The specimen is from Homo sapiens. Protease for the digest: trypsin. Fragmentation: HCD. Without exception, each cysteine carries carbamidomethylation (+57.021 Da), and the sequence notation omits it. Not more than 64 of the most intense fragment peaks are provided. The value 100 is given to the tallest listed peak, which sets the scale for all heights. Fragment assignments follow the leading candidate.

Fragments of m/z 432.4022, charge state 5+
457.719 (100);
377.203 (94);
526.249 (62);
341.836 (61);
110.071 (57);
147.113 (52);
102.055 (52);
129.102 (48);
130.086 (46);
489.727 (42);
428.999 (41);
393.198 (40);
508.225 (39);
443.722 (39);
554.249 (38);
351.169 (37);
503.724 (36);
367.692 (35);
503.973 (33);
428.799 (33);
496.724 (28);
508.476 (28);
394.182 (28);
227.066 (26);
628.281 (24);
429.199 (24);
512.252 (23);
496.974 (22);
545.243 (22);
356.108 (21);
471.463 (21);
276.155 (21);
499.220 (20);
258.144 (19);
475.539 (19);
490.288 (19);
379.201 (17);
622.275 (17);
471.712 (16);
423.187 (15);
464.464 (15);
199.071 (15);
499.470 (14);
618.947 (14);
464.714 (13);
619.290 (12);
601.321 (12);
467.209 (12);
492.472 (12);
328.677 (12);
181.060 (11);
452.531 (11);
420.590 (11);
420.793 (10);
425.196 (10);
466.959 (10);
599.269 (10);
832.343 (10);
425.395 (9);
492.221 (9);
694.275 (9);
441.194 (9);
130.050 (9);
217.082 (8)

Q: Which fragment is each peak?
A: 147.113 = y1 +K; 276.155 = y2 +E; 367.692 = y7++; 489.727 = y9++ +DE; 554.249 = y10++ +E; 328.677 = b5++; 393.198 = b6++ +E; 457.719 = b7++ +E; 526.249 = b8++ +H; 351.169 = b8+++; 394.182 = b9+++ +E; 475.539 = b11+++ +DE; 599.269 = b15+++; 628.281 = b16+++ +S; 129.102 = y1-H2O; 130.086 = y1-NH3; 258.144 = y2-H2O; 545.243 = y10-H2O++; 428.799 = p-H2O^5; 428.999 = p-NH3^5; 199.071 = int. ES-H2O; 217.082 = int. ES; 102.055 = imm(E); 110.071 = imm(H); 429.199 = p-NH3^5 13C

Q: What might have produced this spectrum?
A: RDRVEEEHEDESRAGSEK
P(correct): 0.99
Next best: none found

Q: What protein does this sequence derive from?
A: Vasculin (GPBP1, Q86WP2), residues 307 to 324.

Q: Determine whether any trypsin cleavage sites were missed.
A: The number of missed sites is 3: after R1, R3 and R13.

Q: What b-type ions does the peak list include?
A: b5, b6, b7, b8, b9, b11, b15 and b16.